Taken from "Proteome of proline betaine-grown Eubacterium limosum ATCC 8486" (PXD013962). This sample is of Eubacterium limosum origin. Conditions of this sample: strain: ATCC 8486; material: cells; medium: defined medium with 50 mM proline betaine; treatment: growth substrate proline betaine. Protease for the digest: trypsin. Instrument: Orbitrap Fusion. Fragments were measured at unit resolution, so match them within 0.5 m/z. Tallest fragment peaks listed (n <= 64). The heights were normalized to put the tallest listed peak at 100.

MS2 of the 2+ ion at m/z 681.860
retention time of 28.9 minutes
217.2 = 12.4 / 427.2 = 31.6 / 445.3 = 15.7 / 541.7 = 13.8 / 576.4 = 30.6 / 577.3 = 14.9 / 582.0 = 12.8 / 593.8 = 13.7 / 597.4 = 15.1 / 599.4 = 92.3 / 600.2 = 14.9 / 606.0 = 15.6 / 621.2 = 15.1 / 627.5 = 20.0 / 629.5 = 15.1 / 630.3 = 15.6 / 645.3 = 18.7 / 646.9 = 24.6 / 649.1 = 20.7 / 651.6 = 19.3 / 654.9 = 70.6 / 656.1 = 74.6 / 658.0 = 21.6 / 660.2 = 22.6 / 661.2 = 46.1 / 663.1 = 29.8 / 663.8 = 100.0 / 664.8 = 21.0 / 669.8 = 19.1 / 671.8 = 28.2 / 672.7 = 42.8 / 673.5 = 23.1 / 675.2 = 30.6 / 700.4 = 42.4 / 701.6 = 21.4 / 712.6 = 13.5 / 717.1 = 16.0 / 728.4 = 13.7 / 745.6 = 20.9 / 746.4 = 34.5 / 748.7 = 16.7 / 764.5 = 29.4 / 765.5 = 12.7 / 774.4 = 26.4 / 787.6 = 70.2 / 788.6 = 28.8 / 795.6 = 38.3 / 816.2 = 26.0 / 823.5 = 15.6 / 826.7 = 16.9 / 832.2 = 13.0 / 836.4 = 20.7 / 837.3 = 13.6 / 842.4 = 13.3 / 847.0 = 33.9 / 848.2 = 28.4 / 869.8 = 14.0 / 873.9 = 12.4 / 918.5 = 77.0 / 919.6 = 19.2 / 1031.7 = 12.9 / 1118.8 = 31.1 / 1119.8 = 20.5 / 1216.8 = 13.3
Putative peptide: MISLMSTPQNLK [confident, 99%]
Elemental formula: C58H103N15O18S2
Matched intensity: 37%
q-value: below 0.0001
Ion assignments: 217.2 -> a2, 445.3 -> b4, 576.4 -> b5, 577.3 -> b5 isotope, 599.4 -> y5, 600.2 -> y5 isotope, 645.3 -> b6-18, 672.7 -> parent-18^2, 700.4 -> y6, 746.4 -> b7-18, 764.5 -> b7, 765.5 -> b7 isotope, 787.6 -> y7, 788.6 -> y7 isotope, 918.5 -> y8, 919.6 -> y8 isotope, 1031.7 -> y9, 1118.8 -> y10, 1119.8 -> y10 isotope, 1216.8 -> b11